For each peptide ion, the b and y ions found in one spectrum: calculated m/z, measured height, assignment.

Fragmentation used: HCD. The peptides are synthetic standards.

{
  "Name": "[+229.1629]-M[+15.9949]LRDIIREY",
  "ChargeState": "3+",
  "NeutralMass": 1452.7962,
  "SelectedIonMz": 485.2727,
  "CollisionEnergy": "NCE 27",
  "masses": [381.212, 467.225, 494.297, 539.306, 580.309, 693.393, 808.420],
  "heights": [667, 333, 333, 333, 1000, 1000, 1000],
  "label": ["b4++", "y3+", "b6++", "y8++", "y4+", "y5+", "y6+"]
}

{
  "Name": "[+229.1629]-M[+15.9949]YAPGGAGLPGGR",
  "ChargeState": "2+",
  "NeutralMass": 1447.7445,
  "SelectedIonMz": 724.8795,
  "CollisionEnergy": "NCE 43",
  "masses": [175.119, 232.140, 289.162, 371.204, 377.206, 386.215, 419.730, 499.299, 540.269, 556.320, 611.306, 627.357, 684.379, 741.400, 838.453, 909.490, 950.460, 1072.553],
  "heights": [540, 63, 63, 32, 365, 968, 32, 127, 159, 159, 159, 95, 111, 175, 1000, 286, 32, 333],
  "label": ["y1+", "y2+", "y3+", "y9++", "b1+", "y4+", "y10++", "y5+", "b2+", "y6+", "b3+", "y7+", "y8+", "y9+", "y10+", "y11+", "b8+", "y12+"]
}

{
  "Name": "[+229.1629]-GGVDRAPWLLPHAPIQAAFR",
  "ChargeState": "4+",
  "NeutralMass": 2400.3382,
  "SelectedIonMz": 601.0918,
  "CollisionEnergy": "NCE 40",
  "masses": [175.119, 287.192, 322.187, 344.213, 357.708, 393.224, 401.732, 441.753, 443.282, 464.262, 510.291, 534.793, 558.308, 591.335, 592.320, 647.877, 696.404, 705.404, 714.410, 764.933, 785.447, 800.451, 802.457, 873.494, 1010.553, 1040.586, 1068.579, 1107.606, 1181.663, 1294.747],
  "heights": [110, 10, 20, 10, 40, 90, 50, 20, 10, 120, 40, 410, 60, 970, 390, 1000, 90, 160, 10, 80, 50, 10, 640, 150, 50, 20, 40, 50, 60, 50],
  "label": ["y1+", "b1+", "y2+", "b2+", "b5++", "y3+", "y7++", "b7++", "b3+", "y4+", "b12+++", "b8++", "b4+", "b9++", "y5+", "b10++", "b11++", "y6+", "b5+", "b12++", "b6+", "b13++", "y7+", "y8+", "y9+", "b18++", "b8+", "y10+", "b9+", "b10+"]
}

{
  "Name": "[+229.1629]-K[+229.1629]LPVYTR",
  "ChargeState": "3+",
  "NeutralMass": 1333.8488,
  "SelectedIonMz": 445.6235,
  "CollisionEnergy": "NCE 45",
  "masses": [175.119, 276.167, 294.218, 350.760, 399.286, 439.230, 448.820, 538.298, 587.428, 635.351, 748.435],
  "heights": [1000, 70, 350, 420, 90, 80, 100, 40, 70, 220, 60],
  "label": ["y1+", "y2+", "b1++", "b2++", "b3++", "y3+", "b4++", "y4+", "b1+", "y5+", "y6+"]
}

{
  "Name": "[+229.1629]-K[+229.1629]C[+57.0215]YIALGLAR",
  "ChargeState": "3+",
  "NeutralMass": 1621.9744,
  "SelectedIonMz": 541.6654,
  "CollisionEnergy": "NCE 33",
  "masses": [175.119, 246.156, 294.218, 359.240, 374.233, 416.262, 455.765, 512.307, 529.346, 547.825, 600.383, 604.367, 632.878, 689.420, 713.467, 724.939, 876.530, 910.522, 1036.561],
  "heights": [580, 30, 140, 30, 120, 110, 340, 400, 150, 600, 350, 270, 1000, 360, 160, 220, 70, 20, 90],
  "label": ["y1+", "y2+", "b1++", "y3+", "b2++", "y4+", "b3++", "b4++", "y5+", "b5++", "y6+", "b6++", "b7++", "b8++", "y7+", "b9++", "y8+", "b3+", "y9+"]
}

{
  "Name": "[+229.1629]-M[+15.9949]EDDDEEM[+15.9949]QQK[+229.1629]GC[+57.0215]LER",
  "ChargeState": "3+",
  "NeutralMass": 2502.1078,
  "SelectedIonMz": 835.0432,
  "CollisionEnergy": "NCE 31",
  "masses": [175.119, 621.275, 697.858, 736.302, 762.379, 826.900, 851.329, 884.414, 941.927, 1165.005],
  "heights": [1000, 333, 333, 333, 333, 1000, 667, 667, 667, 333],
  "label": ["y1+", "b3+", "y9++", "b4+", "y10++", "y11++", "b5+", "y12++", "y13++", "b15++"]
}